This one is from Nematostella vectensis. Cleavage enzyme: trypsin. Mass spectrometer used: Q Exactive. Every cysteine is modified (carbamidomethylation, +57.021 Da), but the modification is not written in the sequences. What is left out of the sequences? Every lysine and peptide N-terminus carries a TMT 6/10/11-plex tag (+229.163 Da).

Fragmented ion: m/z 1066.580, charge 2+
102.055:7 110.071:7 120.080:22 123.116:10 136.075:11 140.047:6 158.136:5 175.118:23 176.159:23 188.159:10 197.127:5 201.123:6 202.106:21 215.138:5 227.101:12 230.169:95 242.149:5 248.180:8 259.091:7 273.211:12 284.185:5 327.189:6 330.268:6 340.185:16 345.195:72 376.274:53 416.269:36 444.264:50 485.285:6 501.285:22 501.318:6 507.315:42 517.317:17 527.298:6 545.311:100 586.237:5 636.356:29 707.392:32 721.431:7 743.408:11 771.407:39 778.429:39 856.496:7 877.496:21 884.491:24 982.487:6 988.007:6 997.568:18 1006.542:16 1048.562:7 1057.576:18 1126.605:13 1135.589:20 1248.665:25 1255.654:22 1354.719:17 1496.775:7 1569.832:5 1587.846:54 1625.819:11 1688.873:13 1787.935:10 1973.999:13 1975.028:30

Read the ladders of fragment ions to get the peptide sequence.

The precursor appears at m/z 1066.580 with charge 2+; its neutral mass is 2131.145 Da.

y series from the C-terminal end, starting value H2O + H+ (19.018):
y1 376.274: +357.256 = K(+229.16)
y2 507.315: +131.041 = M
y3 636.356: +129.041 = E
y4 707.392: +71.036 = A
y5 778.429: +71.037 = A
y6 877.496: +99.067 = V
y7 1006.542: +129.046 = E
y8 1135.589: +129.047 = E
y9 1248.665: +113.076 = L/I
y? 1587.846: +339.181 = a stretch that the mass alone does not identify
Spacing between the final y ion and MH+: 544.31 = a stretch that the mass alone does not identify

b series, N-terminal residue first, counted from a proton (1.007):
b1 345.195: +344.188 = D with the terminal +229.16
b2 444.264: +99.069 = V
b3 545.311: +101.047 = T
b5 771.407: +226.096 = a gap (could be E + P, in either order)
b6 884.491: +113.084 = L/I
b7 997.568: +113.077 = L/I
b8 1126.605: +129.037 = E
b9 1255.654: +129.049 = E
b10 1354.719: +99.065 = V
b12 1496.775: +142.056 = a mass that would fit A + A
b13 1625.819: +129.044 = E
MH+ minus water minus the last b ion: 488.32 = a stretch that the mass alone does not identify

Reading, N- to C-terminus: DVT[gap 226.096]LLEEVAAEMK (unresolved stretches are given as masses). L = Leu or Ile.

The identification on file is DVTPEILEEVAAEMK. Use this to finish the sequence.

PE weighs 226.095, for the gap of 226.096.
The whole peptide comes to 2131.149 Da, against 2131.145 measured.

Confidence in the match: 99%
Fragment annotation: 545.311 is b3, 230.169 is cleaved tag, 345.195 is b1, 1587.846 is y12, 376.274 is y1, 444.264 is b2, 507.315 is y2, 778.429 is y5, 771.407 is b5, 416.269 is a2, 707.392 is y4, 636.356 is y3, 1248.665 is y9, 884.491 is b6, 1255.654 is b9, 877.496 is y6, 1135.589 is y8, 997.568 is b7, 1057.576 is precursor-18^2, 1354.719 is b10, 517.317 is a3, 1006.542 is y7, 340.185 is int(PEI), 1688.873 is y13, 1126.605 is b8, 227.101 is int(PE), 743.408 is a5, 1625.819 is b13, 1787.935 is y14, 856.496 is a6, 1496.775 is b12, 102.055 is E immonium, 259.091 is int(EE), 201.123 is int(VT), 527.298 is b3-18, 242.149 is int(VAA), 1569.832 is y12-18